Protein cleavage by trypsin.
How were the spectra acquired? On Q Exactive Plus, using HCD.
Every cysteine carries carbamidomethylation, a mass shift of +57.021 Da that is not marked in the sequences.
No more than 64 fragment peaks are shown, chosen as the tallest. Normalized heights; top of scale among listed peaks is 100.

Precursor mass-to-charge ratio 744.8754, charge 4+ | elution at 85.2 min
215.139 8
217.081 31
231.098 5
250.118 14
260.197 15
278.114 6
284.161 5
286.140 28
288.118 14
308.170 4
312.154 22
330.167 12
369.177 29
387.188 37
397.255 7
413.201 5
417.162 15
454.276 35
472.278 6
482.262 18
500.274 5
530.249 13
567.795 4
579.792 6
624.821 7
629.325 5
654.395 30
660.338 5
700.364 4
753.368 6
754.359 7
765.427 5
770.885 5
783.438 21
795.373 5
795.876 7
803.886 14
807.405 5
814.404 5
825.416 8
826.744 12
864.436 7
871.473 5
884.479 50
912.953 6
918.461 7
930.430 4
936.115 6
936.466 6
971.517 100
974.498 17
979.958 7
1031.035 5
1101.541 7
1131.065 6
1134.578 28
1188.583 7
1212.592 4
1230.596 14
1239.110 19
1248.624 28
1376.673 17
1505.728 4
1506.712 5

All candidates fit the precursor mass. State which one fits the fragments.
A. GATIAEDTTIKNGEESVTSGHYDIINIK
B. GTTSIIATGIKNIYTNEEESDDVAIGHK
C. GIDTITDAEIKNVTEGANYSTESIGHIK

The peptide is GIDTITDAEIKNVTEGANYSTESIGHIK (C). b and y ions matched to peaks: 1 for A, 1 for B and 25 for C.

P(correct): 99%
Ions assigned:
  215.139 int(TI)
  217.081 int(DT)
  231.098 int(TE)
  250.118 int(NY-CO)
  260.197 y2
  278.114 int(NY)
  286.140 b3
  288.118 int(TDA)
  308.170 int(IGH)
  312.154 int(IDT-H2O)
  330.167 int(IDT)
  369.177 b4-H2O
  387.188 b4
  397.255 y3
  417.162 int(TDAE)
  454.276 y4
  472.278 a5
  482.262 b5-H2O
  500.274 b5
  567.795 y10++
  624.821 y11++
  654.395 y6
  660.338 y12++
  753.368 y14++
  765.427 y7-H2O
  783.438 y7
  795.373 y15-NH3++
  795.876 y15-NH3++ M+1
  803.886 y15++
  884.479 y8
  912.953 b18-H2O++
  936.115 y26+++
  971.517 y9
  974.498 y18++
  1031.035 y19++
  1131.065 y21++
  1134.578 y10
  1188.583 y22++
  1230.596 y11-H2O
  1239.110 y23++
  1248.624 y11
  1376.673 y13
  1505.728 y14